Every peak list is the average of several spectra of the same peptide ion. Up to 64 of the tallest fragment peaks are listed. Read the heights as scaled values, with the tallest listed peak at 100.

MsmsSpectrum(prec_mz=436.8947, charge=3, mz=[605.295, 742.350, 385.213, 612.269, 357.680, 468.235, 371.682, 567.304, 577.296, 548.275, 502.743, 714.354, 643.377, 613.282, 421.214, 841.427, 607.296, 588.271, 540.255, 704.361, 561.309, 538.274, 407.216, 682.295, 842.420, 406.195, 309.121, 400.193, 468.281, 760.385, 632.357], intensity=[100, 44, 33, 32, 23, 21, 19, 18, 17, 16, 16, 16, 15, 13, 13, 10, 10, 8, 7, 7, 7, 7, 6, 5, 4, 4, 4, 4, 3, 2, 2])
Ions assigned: y(4) (468.24), y(5) (567.30), y(6) (704.36), b(3) (385.21), b(4) (548.28), b(5) (605.30), b(6) (742.35), b(6)(2+) (371.68), b(7) (841.43), b(7)(2+) (421.21), b(8)(2+) (502.74), b(5)-NH3 (588.27), a(5) (577.30), a(6) (714.35), internal-HVY (400.19), b(7) isotope (842.42)
Peptide: RLDYGHVYASK
Match probability: 99%
Not ruled out: none
Monoisotopic mass: 1307.6622 Da
Explained intensity: 71%
Residues whose order the peaks leave open: R1-D3, A9-K11

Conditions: The sample comes from Zea mays. The experiment used CID for fragmentation.